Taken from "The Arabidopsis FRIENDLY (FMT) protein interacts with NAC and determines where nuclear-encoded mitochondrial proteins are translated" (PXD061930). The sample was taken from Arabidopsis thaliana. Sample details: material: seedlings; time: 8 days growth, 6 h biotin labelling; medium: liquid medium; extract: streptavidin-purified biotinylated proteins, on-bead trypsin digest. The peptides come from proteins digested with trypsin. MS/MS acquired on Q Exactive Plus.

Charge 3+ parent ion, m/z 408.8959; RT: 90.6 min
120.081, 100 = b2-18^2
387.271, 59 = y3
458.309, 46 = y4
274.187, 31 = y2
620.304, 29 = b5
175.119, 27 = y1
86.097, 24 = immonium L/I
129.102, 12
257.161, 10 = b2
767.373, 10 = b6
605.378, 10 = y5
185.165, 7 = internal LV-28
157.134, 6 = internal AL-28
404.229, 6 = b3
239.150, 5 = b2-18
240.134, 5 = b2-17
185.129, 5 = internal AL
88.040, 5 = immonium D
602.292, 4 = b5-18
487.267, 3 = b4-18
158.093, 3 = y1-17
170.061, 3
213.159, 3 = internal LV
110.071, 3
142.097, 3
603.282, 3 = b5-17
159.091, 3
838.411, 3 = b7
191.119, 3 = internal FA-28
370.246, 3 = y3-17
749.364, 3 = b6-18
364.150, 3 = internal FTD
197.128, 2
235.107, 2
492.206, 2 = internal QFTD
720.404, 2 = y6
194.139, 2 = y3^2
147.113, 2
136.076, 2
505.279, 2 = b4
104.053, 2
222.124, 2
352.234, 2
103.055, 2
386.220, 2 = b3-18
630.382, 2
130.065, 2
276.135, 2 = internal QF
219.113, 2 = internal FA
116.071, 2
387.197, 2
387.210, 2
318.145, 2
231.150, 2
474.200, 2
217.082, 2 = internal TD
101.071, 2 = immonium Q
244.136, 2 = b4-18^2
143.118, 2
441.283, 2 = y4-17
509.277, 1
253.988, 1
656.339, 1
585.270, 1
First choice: KQFTDFALVR
Match confidence: very high, 99%
Other contenders: none
Modified residues: none
Calculated monoisotopic mass: 1223.6663 Da
Precursor error: -0.3 ppm
Matched intensity: 87%
Bond coverage: 8 of 9
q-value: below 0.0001
Precursor neutral mass: 1223.666 Da
Order not shown by the fragments: K1-Q2